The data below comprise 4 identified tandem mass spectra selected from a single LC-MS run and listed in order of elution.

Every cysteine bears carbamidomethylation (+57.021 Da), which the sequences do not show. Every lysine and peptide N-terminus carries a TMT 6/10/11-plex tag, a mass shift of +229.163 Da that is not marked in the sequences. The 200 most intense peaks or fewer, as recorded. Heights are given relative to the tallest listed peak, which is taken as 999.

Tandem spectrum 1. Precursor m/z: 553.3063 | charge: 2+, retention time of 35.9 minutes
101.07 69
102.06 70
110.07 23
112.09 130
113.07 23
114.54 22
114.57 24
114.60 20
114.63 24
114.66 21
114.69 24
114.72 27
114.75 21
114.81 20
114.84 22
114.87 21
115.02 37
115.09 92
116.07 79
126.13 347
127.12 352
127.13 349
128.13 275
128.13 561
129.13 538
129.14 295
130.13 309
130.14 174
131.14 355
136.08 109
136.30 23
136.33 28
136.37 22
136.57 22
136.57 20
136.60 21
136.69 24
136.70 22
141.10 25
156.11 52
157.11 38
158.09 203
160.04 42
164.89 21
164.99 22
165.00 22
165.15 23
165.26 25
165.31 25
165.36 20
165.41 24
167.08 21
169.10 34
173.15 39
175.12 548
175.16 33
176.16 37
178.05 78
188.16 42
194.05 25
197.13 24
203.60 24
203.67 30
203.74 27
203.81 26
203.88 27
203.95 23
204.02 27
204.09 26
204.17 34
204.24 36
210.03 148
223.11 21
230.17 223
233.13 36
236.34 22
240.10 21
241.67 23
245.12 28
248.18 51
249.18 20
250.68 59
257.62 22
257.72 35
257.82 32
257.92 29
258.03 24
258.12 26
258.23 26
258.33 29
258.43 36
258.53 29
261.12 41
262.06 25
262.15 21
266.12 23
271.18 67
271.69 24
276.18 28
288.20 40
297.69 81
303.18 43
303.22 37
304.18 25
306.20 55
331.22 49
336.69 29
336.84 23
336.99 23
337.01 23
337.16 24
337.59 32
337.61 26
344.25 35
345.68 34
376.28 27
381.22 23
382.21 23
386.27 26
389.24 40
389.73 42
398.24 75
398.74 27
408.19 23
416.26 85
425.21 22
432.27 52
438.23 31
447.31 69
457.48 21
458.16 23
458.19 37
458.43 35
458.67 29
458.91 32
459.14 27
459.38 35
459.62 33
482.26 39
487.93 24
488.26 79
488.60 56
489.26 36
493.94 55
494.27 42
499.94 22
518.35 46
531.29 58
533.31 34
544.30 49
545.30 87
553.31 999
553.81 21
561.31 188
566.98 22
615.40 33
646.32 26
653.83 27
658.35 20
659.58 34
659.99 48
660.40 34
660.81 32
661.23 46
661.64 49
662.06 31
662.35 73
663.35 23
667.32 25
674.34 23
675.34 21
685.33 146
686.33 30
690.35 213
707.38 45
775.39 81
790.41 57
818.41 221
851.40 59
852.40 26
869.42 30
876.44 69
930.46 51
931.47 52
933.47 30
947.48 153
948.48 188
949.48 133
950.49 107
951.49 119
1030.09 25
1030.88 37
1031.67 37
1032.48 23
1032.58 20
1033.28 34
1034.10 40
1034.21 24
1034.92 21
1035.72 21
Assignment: TTEEQLR (very high, 99%)
Elemental formula: C43[13C]4H81N12[15N]O17
Calculated mass: 1104.5978 Da
Precursor mass error: +0.2 ppm
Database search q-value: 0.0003
Peaks accounted for: 101.07 (immonium Q) | 102.06 (immonium E) | 112.09 (immonium R-NH3) | 126.13 (reporter) | 127.12 (reporter) | 127.13 (reporter) | 128.13 (reporter) | 128.13 (reporter) | 129.13 (reporter) | 129.14 (reporter) | 130.13 (reporter) | 130.14 (reporter) | 131.14 (reporter) | 157.11 (y1-H2O) | 158.09 (y1-NH3) | 175.12 (y1) | 230.17 (tag ion) | 271.18 (y2-NH3) | 288.20 (y2) | 303.22 (a1) | 331.22 (b1) | 416.26 (y3) | 432.27 (b2) | 533.31 (a3) | 544.30 (prec-H2O++) | 545.30 (y4) | 553.31 (prec++) | 553.81 (prec++ iso1) | 561.31 (b3) | 662.35 (a4) | 674.34 (y5) | 690.35 (b4) | 775.39 (y6) | 790.41 (a5) | 818.41 (b5)

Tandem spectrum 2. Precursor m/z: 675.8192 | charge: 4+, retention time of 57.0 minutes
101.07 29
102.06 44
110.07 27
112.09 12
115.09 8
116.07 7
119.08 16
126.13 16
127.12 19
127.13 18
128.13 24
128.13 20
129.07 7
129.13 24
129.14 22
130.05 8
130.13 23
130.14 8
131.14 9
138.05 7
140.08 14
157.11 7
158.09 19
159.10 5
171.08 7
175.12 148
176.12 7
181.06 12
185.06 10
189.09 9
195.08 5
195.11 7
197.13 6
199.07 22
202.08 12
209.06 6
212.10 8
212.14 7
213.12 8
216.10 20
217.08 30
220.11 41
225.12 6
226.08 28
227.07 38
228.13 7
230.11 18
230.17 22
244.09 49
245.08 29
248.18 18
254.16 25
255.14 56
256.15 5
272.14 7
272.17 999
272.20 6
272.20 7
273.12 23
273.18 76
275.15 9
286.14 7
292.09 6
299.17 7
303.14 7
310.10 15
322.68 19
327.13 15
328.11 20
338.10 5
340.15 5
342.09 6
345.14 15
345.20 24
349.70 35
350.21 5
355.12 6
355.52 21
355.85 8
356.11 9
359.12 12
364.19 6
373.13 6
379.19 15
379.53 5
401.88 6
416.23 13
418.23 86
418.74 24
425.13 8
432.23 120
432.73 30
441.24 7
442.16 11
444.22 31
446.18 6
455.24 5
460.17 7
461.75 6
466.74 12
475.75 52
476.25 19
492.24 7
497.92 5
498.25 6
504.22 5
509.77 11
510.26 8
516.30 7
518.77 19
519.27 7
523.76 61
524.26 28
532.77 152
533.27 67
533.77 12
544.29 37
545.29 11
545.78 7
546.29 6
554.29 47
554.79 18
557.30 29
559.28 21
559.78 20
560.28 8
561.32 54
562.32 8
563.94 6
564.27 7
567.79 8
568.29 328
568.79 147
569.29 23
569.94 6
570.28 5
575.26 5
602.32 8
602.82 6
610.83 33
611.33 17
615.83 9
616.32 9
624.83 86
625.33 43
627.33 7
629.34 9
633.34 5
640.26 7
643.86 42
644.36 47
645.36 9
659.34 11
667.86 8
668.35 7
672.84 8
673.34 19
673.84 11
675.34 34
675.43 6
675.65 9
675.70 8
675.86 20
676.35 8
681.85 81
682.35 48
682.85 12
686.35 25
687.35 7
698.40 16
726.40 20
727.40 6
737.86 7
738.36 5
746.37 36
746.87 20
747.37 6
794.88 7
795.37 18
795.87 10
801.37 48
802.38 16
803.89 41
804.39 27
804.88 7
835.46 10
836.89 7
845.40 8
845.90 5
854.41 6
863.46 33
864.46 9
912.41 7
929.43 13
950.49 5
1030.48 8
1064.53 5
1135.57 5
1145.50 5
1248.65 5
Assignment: DAQM(+15.99)VHSNALNEDTQDELGDPR (high, 90%)
Elemental formula: C106[13C]4H175N32[15N]O44S
Calculated mass: 2699.2296 Da
Precursor mass error: +6.7 ppm
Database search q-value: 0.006
Peaks accounted for: 101.07 (immonium Q) | 102.06 (immonium E) | 110.07 (immonium H) | 112.09 (immonium R-NH3) | 126.13 (reporter) | 127.12 (reporter) | 127.13 (reporter) | 128.13 (reporter) | 128.13 (reporter) | 129.13 (reporter) | 129.14 (reporter) | 130.13 (reporter) | 130.14 (reporter) | 131.14 (reporter) | 157.11 (y1-H2O) | 158.09 (y1-NH3) | 159.10 (y1-NH3 iso1) | 175.12 (y1) | 176.12 (y1 iso1) | 189.09 (internal DT-CO) | 199.07 (internal DT-H2O) | 202.08 (internal SN) | 212.10 (internal TQ-H2O) | 216.10 (internal NE-CO) | 217.08 (internal DT) | 226.08 (internal NE-H2O) | 227.07 (internal ED-H2O) | 228.13 (internal LN) | 230.11 (internal TQ) | 230.17 (tag ion) | 244.09 (internal NE) | 245.08 (internal ED) | 254.16 (y2-H2O) | 255.14 (y2-NH3) | 256.15 (y2-NH3 iso1) | 272.17 (y2) | 273.12 (internal SNA) | 286.14 (internal LGD) | 299.17 (internal NAL) | 327.13 (internal DTQ-H2O) | 345.14 (internal DTQ) | 345.20 (b1) | 355.12 (internal QDE-H2O) | 359.12 (internal NED) | 373.13 (internal QDE) | 416.23 (b2) | 444.22 (y4) | 460.17 (internal NEDT) | 516.30 (a3) | 544.29 (b3) | 545.29 (b3 iso1) | 546.29 (b3 iso2) | 557.30 (y5) | 627.33 (b4-CH4SO) | 686.35 (y6) | 687.35 (y6 iso1) | 726.40 (b5-CH4SO) | 727.40 (b5-CH4SO iso1) | 801.37 (y7) | 802.38 (y7 iso1) | 863.46 (b6-CH4SO) | 864.46 (b6-CH4SO iso1) | 912.41 (y8-NH3) | 929.43 (y8) | 950.49 (b7-CH4SO) | 1030.48 (y9) | 1064.53 (b8-CH4SO) | 1135.57 (b9-CH4SO) | 1145.50 (y10) | 1248.65 (b10-CH4SO)

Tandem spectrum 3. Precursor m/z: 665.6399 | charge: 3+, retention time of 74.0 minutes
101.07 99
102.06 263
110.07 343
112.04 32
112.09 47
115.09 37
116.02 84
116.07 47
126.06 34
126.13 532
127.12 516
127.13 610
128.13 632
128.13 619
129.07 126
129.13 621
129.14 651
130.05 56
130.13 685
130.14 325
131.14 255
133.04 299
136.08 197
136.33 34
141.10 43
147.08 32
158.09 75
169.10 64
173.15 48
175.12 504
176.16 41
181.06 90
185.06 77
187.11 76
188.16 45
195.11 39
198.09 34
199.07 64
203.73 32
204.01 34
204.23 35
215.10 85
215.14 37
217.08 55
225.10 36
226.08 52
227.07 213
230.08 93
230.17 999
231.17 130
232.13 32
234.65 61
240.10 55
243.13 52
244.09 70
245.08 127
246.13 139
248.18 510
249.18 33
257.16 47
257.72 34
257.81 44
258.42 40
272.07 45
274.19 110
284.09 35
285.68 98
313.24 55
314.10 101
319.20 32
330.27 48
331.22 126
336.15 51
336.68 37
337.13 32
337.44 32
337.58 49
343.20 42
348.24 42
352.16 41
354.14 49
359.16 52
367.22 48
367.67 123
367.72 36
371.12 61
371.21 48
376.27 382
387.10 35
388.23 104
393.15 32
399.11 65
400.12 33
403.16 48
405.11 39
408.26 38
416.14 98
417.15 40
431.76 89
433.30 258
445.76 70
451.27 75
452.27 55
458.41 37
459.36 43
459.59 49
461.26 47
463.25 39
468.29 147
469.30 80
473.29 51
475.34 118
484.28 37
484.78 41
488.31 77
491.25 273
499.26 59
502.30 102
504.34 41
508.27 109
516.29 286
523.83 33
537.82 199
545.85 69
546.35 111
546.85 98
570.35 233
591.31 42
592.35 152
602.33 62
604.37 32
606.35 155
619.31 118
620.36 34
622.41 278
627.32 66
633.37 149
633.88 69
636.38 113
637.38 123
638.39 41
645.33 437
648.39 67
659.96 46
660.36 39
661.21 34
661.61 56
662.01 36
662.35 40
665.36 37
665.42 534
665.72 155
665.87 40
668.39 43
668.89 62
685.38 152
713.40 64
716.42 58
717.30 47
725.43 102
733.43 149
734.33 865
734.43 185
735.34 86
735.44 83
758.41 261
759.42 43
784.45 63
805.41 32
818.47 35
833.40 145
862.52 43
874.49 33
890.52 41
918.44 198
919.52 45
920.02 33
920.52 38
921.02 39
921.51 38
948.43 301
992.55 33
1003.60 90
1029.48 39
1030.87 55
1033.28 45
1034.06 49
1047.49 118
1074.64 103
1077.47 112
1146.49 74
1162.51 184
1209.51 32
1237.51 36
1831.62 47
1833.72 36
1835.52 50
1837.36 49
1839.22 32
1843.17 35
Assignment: TCQDVDECLEQNVR (very high, 99%)
Elemental formula: C76[13C]4H132N23[15N]O31S2
Calculated mass: 1993.9036 Da
Precursor mass error: -2.9 ppm
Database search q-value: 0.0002
Peaks accounted for: 101.07 (immonium Q) | 102.06 (immonium E) | 112.09 (immonium R-NH3) | 126.13 (reporter) | 127.12 (reporter) | 127.13 (reporter) | 128.13 (reporter) | 128.13 (reporter) | 129.13 (reporter) | 129.14 (reporter) | 130.13 (reporter) | 130.14 (reporter) | 131.14 (reporter) | 133.04 (immonium C(cam)) | 158.09 (y1-NH3) | 175.12 (y1) | 230.17 (tag ion) | 231.17 (tag ion iso1) | 257.16 (y2-NH3) | 274.19 (y2) | 331.22 (b1) | 371.21 (y3-NH3) | 387.10 (internal DEC-H2O) | 388.23 (y3) | 403.16 (internal ECL) | 405.11 (internal DEC) | 463.25 (a2) | 491.25 (b2) | 499.26 (y4-NH3) | 516.29 (y4) | 591.31 (a3) | 619.31 (b3) | 627.32 (y5-H2O) | 645.33 (y5) | 717.30 (b4-NH3) | 734.33 (b4) | 735.34 (b4 iso1) | 758.41 (y6) | 759.42 (y6 iso1) | 805.41 (a5) | 833.40 (b5) | 918.44 (y7) | 948.43 (b6) | 1029.48 (y8-H2O) | 1047.49 (y8) | 1077.47 (b7) | 1162.51 (y9) | 1209.51 (a8) | 1237.51 (b8)

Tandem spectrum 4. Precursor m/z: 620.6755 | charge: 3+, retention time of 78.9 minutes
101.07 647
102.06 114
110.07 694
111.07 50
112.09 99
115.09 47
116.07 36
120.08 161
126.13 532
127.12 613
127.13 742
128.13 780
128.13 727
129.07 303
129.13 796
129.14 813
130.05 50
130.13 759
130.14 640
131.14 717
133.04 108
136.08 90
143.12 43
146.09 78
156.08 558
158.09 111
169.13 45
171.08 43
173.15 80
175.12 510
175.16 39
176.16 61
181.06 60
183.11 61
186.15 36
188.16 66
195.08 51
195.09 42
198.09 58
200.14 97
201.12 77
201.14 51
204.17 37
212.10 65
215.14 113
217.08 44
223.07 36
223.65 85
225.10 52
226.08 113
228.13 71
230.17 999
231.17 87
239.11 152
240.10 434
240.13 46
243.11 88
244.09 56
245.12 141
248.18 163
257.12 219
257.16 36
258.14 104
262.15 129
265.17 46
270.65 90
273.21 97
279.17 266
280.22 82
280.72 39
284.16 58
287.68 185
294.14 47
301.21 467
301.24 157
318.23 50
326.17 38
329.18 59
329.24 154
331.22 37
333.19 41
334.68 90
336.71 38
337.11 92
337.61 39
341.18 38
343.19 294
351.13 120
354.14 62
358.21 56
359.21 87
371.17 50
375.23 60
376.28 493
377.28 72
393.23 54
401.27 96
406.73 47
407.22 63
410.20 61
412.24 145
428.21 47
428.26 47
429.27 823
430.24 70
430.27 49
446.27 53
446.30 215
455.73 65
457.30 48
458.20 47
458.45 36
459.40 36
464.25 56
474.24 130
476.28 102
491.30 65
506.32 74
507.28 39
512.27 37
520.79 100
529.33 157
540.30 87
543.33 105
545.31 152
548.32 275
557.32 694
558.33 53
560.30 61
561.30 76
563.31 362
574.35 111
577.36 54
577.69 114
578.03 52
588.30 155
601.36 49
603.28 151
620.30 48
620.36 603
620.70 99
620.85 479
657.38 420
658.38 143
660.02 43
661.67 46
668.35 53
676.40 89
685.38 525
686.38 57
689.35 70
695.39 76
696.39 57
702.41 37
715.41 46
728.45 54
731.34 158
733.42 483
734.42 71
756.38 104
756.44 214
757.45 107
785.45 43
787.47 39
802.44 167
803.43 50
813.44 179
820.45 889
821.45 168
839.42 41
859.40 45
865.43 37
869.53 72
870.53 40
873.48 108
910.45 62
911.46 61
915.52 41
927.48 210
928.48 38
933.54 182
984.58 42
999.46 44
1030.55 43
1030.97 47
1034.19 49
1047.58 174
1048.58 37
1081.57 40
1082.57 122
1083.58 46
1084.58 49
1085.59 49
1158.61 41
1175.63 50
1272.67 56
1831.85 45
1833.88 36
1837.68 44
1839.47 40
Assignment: AQQQQNLSGLSTLSR (very high, 99%)
Elemental formula: C74[13C]4H135N24[15N]O27
Calculated mass: 1859.0064 Da
Precursor mass error: -0.9 ppm
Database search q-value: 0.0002
Peaks accounted for: 101.07 (immonium Q) | 112.09 (immonium R-NH3) | 126.13 (reporter) | 127.12 (reporter) | 127.13 (reporter) | 128.13 (reporter) | 128.13 (reporter) | 129.13 (reporter) | 129.14 (reporter) | 130.13 (reporter) | 130.14 (reporter) | 131.14 (reporter) | 158.09 (y1-NH3) | 175.12 (y1) | 230.17 (tag ion) | 231.17 (tag ion iso1) | 240.13 (internal LSG-H2O) | 245.12 (y2-NH3) | 258.14 (internal LSG) | 262.15 (y2) | 273.21 (a1) | 301.21 (b1) | 358.21 (y3-NH3) | 371.17 (internal QQN) | 375.23 (y3) | 401.27 (a2) | 412.24 (b2-NH3) | 429.27 (b2) | 430.27 (b2 iso1) | 476.28 (y4) | 529.33 (a3) | 540.30 (b3-NH3) | 557.32 (b3) | 558.33 (b3 iso1) | 563.31 (y5) | 668.35 (b4-NH3) | 676.40 (y6) | 685.38 (b4) | 686.38 (b4 iso1) | 715.41 (y7-H2O) | 733.42 (y7) | 734.42 (y7 iso1) | 785.45 (a5) | 802.44 (y8-H2O) | 813.44 (b5) | 820.45 (y8) | 821.45 (y8 iso1) | 910.45 (b6-NH3) | 911.46 (b6-NH3 iso1) | 915.52 (y9-H2O) | 927.48 (b6) | 928.48 (b6 iso1) | 933.54 (y9) | 1030.55 (y10-NH3) | 1047.58 (y10) | 1048.58 (y10 iso1) | 1158.61 (y11-NH3) | 1175.63 (y11)

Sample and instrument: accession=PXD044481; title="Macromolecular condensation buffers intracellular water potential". Species of origin: Mus musculus. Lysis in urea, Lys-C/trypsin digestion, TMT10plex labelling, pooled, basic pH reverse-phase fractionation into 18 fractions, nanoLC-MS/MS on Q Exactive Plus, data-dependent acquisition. Recorded for this sample: material: primary lung fibroblasts; tmt channels: control, hypoosmotic, hyperosmotic, low temperature, high temperature (duplicates) mixed in one run. Protein digestion was performed with trypsin. MS2 fragmentation method: HCD.